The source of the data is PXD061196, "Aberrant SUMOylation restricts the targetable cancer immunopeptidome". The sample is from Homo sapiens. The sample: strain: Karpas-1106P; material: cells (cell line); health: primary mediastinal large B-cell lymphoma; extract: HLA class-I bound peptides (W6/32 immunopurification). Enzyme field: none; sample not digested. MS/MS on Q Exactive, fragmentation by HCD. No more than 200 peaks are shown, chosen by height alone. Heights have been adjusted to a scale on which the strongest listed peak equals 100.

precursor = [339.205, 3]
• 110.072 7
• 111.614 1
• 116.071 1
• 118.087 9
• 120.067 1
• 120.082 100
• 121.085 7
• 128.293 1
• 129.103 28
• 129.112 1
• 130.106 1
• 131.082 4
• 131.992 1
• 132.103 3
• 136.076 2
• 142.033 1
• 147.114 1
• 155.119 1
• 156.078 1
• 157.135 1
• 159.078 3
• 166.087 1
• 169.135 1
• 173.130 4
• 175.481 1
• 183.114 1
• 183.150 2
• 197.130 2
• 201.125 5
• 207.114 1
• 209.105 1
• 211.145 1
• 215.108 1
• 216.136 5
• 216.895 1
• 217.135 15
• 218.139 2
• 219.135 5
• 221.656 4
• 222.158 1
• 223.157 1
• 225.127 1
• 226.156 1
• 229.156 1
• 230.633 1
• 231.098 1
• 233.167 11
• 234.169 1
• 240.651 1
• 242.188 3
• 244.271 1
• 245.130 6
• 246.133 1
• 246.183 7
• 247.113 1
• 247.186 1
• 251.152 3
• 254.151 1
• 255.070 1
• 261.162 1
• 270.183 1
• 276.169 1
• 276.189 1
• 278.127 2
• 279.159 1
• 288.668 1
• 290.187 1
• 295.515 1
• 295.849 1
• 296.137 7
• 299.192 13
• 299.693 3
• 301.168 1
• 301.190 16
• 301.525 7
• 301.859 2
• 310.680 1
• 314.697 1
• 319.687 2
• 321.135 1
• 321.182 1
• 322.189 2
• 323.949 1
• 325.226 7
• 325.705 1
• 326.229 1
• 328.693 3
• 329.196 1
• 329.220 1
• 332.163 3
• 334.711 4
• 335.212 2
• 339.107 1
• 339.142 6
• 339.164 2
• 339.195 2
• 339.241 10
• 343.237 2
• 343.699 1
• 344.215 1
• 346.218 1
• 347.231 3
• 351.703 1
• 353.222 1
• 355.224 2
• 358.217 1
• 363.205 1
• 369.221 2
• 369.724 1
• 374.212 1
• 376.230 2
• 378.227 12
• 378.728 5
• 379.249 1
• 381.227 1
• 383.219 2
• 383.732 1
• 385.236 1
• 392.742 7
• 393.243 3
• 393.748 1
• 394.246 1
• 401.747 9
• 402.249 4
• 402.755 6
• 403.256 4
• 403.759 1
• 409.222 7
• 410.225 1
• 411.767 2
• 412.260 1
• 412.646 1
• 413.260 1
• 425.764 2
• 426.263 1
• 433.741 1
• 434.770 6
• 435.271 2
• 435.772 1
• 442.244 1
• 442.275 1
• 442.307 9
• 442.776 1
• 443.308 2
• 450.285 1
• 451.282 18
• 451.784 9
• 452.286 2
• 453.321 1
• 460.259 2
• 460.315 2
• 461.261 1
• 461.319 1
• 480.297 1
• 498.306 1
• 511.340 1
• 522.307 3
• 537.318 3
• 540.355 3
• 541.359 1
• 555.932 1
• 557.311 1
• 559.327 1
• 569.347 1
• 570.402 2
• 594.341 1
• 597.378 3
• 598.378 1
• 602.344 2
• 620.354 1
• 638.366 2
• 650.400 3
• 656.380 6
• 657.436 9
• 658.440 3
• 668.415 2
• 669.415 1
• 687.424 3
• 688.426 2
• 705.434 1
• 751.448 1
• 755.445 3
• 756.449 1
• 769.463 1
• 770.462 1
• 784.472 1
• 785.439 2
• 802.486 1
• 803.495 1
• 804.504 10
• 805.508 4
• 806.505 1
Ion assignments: 118.087 (y1), 219.135 (y2), 347.231 (y3), 460.315 (y4), 597.378 (y5), 299.192 (y5^2), 668.415 (y6), 334.711 (y6^2), 755.445 (y7), 378.227 (y7^2), 434.770 (y8^2), 261.162 (b2), 201.125 (y2-H2O), 329.220 (y3-H2O), 442.307 (y4-H2O), 221.656 (y4-H2O^2), 290.187 (y5-H2O^2), 650.400 (y6-H2O), 325.705 (y6-H2O^2), 369.221 (y7-H2O^2), 425.764 (y8-H2O^2), 233.167 (a2), 131.082 (internal SA-CO), 159.078 (internal SA), 209.105 (internal AH), 223.157 (internal HL-CO), 242.188 (internal LK), 251.152 (internal HL), 278.127 (internal SAH-H2O), 296.137 (internal SAH), 322.189 (internal AHL), 325.226 (internal LKT-H2O), 343.237 (internal LKT), 379.249 (internal HLK), 409.222 (internal LSAH), 450.285 (internal AHLK), 480.297 (internal HLKT), 110.072 (imm H), 120.082 (imm F), 121.085 (imm F iso1), 222.158 (y4-H2O^2 iso1), 234.169 (a2 iso1), 299.693 (y5^2 iso1), 326.229 (internal LKT-H2O iso1), 335.212 (y6^2 iso1), 369.724 (y7-H2O^2 iso1), 378.728 (y7^2 iso1), 410.225 (internal LSAH iso1), 426.263 (y8-H2O^2 iso1), 435.271 (y8^2 iso1), 435.772 (y8^2 iso2), 443.308 (y4-H2O iso1), 461.319 (y4 iso1), 598.378 (y5 iso1), 669.415 (y6 iso1), 756.449 (y7 iso1)
Match: FLSAHLKTV [0.99]
Chemical formula: C48H78N12O12
Theoretical neutral mass: 1014.5862 Da
Share of listed intensity explained: 46%
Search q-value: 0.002
From protein: Rho GTPase-activating protein 21 (ARHGAP21, Q5T5U3)
Residues: 1276-1284
Taxon: Homo sapiens
Neutral mass: 1014.593 Da
Stretches of unproven order: none